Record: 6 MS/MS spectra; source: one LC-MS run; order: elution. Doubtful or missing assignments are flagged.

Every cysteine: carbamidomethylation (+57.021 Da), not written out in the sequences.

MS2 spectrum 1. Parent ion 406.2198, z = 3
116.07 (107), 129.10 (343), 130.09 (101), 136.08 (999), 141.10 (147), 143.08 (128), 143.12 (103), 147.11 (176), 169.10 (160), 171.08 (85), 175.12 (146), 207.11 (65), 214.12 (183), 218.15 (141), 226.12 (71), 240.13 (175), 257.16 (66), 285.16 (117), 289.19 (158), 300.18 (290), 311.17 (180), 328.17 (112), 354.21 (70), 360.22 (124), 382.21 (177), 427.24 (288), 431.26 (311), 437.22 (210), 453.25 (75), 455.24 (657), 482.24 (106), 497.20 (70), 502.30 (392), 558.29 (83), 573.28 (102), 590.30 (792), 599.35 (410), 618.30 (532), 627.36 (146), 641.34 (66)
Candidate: RPGGSYPAAAAAK
Estimated confidence: near certain, 99%
Alternative assignments: none close
Molecular formula: C53H85N17O16
Mass error: +1.3 ppm
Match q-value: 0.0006
Taxon: Homo sapiens
Order not shown by the fragments: R1-S5
What each peak is: y1-H2O (129.10) | y1-NH3 (130.09) | imm(Y) (136.08) | int. PA-CO (141.10) | int. AA (143.08) | y1 (147.11) | int. PA (169.10) | int. AAA (214.12) | y2 (218.15) | int. PAA (240.13) | int. AAAA (285.16) | y3 (289.19) | y7++ (300.18) | int. PAAA (311.17) | y4 (360.22) | int. PAAAA (382.21) | a5 (427.24) | y5 (431.26) | b5-H2O (437.22) | int. PAAAAA (453.25) | b5 (455.24) | y6 (502.30) | a6 (590.30) | y7 (599.35) | b6 (618.30)

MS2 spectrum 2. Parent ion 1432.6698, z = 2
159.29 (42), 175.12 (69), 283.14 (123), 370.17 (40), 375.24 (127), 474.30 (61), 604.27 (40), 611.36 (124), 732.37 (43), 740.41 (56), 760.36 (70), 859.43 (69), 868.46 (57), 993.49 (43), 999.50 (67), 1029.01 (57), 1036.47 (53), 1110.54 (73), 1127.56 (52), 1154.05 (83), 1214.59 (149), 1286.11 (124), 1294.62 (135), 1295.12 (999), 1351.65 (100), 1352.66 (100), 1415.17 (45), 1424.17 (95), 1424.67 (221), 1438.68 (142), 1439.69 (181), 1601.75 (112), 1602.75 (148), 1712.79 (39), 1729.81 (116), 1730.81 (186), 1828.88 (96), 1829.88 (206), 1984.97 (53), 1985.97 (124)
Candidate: FEPGQSYAGVVQYSHSQMQEHVSLR
Estimated confidence: near certain, 99%
Alternative assignments: none close
Molecular formula: C125H186N36O40S
Mass error: -3.4 ppm
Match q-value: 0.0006
Taxon: Homo sapiens
Order not shown by the fragments: F1-E2, P3-A8, G9-V10, S23-L24
What each peak is: y1 (175.12) | int. PGQ (283.14) | int. PGQS (370.17) | y3 (375.24) | y4 (474.30) | int. PGQSYA (604.27) | y5 (611.36) | y6 (740.41) | y7 (868.46) | y8 (999.50) | b10 (1036.47) | y9-NH3 (1110.54) | y9 (1127.56) | y10 (1214.59) | y23-NH3++ (1286.11) | y23++ (1294.62) | y11 (1351.65) | y11 isotope (1352.66) | p-NH3++ (1424.17) | p-NH3++ isotope (1424.67) | y12 (1438.68) | y12 isotope (1439.69) | y13 (1601.75) | y13 isotope (1602.75) | y14-NH3 (1712.79) | y14 (1729.81) | y14 isotope (1730.81) | y15 (1828.88) | y15 isotope (1829.88) | y17 (1984.97) | y17 isotope (1985.97)

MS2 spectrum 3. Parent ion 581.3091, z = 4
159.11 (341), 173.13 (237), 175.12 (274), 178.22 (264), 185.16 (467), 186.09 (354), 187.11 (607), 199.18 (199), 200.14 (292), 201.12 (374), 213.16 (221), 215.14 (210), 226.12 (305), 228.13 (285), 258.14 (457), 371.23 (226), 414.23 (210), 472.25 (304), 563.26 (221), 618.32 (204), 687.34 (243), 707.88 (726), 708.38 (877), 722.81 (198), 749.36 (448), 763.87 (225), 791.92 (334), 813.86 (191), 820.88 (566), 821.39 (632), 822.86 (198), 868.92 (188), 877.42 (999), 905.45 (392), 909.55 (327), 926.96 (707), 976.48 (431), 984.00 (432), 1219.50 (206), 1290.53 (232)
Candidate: VSGLLVLDYSKDYNHWLATK
Estimated confidence: toss-up, 60%
Alternative assignments: none close
What each peak is: a2 (159.11) | b2 (187.11) | b3-H2O (226.12) | int. SGL (258.14) | int. SGLL (371.23) | int. WLAT (472.25) | y13++ (820.88) | y13++ isotope (821.39) | y14-NH3++ (868.92) | y14++ (877.42) | y15++ (926.96)

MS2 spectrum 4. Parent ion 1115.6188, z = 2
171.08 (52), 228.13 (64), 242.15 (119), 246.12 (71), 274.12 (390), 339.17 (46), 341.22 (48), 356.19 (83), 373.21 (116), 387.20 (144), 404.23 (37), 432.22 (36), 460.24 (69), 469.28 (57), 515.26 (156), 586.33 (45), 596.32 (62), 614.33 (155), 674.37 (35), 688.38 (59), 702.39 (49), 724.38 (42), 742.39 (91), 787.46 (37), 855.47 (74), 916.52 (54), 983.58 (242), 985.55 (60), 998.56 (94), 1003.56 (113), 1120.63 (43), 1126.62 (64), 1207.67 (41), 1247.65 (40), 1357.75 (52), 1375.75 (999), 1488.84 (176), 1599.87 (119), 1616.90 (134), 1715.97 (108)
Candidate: SWIQVQIPASHPVLTLSPEK
Estimated confidence: near certain, 99%
Alternative assignments: none close
Molecular formula: C103H164N26O29
Mass error: +3.3 ppm
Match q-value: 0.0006
Taxon: Homo sapiens
Order not shown by the fragments: S1-W2, P8-A9, P12-V13, T15-L16, P18-K20
What each peak is: int. QV (228.13) | int. IQ (242.15) | a2 (246.12) | b2 (274.12) | int. IQV (341.22) | int. QVQ (356.19) | y3 (373.21) | b3 (387.20) | y4 (460.24) | int. IQVQ (469.28) | b4 (515.26) | a5 (586.33) | b5-H2O (596.32) | b5 (614.33) | y6 (674.37) | y13++ (688.38) | b6-H2O (724.38) | b6 (742.39) | y7 (787.46) | b7 (855.47) | y9 (983.58) | y10 (1120.63) | y11 (1207.67) | b11 (1247.65) | y13-H2O (1357.75) | y13 (1375.75) | y14 (1488.84) | y15-NH3 (1599.87) | y15 (1616.90) | y16 (1715.97)

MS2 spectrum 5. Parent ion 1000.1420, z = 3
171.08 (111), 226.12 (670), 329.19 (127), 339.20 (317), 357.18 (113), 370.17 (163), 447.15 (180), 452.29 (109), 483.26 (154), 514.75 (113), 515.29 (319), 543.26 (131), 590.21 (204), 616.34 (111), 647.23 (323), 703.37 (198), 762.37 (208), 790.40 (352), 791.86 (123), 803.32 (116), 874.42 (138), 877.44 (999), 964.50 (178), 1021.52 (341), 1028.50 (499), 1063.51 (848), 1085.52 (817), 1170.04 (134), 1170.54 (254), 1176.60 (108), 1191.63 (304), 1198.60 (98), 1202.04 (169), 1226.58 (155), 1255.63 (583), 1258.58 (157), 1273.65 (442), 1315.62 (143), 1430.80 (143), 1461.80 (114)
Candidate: GSPQILYQFYHEDM(+15.99)PLWSSSTPSVGR
Estimated confidence: very likely, 90%
Alternative assignments: none close
Molecular formula: C135H196N34O42S
Mass error: +2.5 ppm
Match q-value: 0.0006
Taxon: Homo sapiens
Order not shown by the fragments: G1-Q4, Y7-M14, P22-R26
What each peak is: int. PQ (226.12) | int. PQI (339.20) | b4 (370.17) | int. PQIL (452.29) | b5 (483.26) | y5 (515.29) | y6 (616.34) | y7 (703.37) | y8 (790.40) | y9 (877.44) | y10 (1063.51) | y20-CH4SO++ (1170.04) | y20-CH4SO++ isotope (1170.54) | y11 (1176.60) | y20++ (1202.04) | y21-CH4SO++ (1226.58) | y21++ (1258.58) | y12 (1273.65)

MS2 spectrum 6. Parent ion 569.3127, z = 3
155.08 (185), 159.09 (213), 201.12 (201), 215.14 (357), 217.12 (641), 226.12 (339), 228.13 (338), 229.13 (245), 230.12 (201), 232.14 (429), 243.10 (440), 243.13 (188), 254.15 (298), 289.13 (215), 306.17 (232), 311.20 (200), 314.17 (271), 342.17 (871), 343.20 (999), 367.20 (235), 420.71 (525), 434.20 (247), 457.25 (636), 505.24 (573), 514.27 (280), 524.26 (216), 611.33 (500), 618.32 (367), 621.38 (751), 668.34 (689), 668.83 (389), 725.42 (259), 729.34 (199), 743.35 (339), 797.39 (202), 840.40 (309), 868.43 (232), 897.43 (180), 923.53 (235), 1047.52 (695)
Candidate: AGGALELLLAEGPGPAGGR
Estimated confidence: very likely, 90%
Alternative assignments: none close
Molecular formula: C74H124N22O24
Mass error: +0.2 ppm
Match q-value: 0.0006
Taxon: Homo sapiens
Order not shown by the fragments: A1-L8, E11-G12, P15-G17, G18-R19
What each peak is: int. GPA (226.12) | y5++ (229.13) | y2 (232.14) | y7++ (306.17) | int. ALE (314.17) | y5 (457.25) | y6 (514.27) | y7 (611.33) | b8 (725.42) | y9 (797.39) | y10 (868.43)

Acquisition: This one is from Homo sapiens. Digestion of the proteins employed trypsin. Instrument and fragmentation method: Orbitrap Fusion Lumos, HCD.